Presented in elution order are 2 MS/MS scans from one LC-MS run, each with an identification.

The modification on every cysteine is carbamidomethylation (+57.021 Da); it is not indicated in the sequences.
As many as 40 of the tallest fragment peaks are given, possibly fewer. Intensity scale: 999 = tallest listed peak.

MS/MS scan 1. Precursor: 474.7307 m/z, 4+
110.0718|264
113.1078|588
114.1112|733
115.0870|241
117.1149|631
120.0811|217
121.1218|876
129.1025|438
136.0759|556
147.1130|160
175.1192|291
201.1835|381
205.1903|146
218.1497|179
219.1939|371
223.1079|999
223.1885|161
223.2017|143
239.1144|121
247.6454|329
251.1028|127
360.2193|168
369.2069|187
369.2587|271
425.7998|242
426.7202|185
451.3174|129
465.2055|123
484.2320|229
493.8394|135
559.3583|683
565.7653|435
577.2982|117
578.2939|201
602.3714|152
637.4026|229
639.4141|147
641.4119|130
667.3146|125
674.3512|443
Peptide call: (carb)-VTHTGQVYDDKDYRR
Posterior probability: 99%
Modified residues: carbamylation on the N-terminus | Calculated mass: 1894.8922 Da | Matched intensity: 23% | Backbone bonds with an ion: 7 of 14 | Order not fixed by the main ion series: V1-Q6, K11-D12, Y13-R14
Assigned peaks:
- y1, 175.1192
- y3 2+, 247.6454
- y5 2+, 369.2069
- y6 2+, 426.7202
- y7 2+, 484.2320
- y8 2+, 565.7653
- b6, 667.3146
- a1, 115.0870
- H immonium, 110.0718
- Y immonium, 136.0759

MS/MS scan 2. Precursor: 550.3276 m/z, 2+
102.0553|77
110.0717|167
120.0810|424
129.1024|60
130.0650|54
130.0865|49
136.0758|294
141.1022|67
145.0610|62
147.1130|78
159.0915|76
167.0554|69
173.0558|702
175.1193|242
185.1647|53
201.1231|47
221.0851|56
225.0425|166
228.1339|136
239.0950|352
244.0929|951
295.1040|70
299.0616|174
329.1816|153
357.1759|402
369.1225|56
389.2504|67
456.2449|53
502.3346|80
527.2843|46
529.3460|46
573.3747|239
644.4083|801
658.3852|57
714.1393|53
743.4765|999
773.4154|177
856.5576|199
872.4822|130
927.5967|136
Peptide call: (carb)-EAIVAALLTR
Posterior probability: 99%
Modified residues: carbamylation on the N-terminus | Calculated mass: 1098.6397 Da | Matched intensity: 64% | Backbone bonds with an ion: 8 of 9 | Order not fixed by the main ion series: L8-T9
Assigned peaks:
- y1, 175.1193
- y3, 389.2504
- y4, 502.3346
- y5, 573.3747
- y6, 644.4083
- y7, 743.4765
- y8, 856.5576
- y9, 927.5967
- b1, 173.0558
- b2, 244.0929
- b3, 357.1759
- b4, 456.2449
- b5, 527.2843
- a1, 145.0610
- a3, 329.1816
- E immonium, 102.0553

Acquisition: The sample was taken from Homo sapiens. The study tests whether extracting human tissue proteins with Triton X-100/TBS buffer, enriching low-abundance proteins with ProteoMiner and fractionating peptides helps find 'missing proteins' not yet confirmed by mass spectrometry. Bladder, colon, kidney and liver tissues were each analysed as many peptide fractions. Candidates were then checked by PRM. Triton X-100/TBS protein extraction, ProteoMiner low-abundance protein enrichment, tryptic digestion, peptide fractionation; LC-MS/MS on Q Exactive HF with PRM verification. Experimental condition: material: kidney tissue; method: LC-MS/MS, Q Exactive HF. Digest: trypsin. Fragmentation = HCD.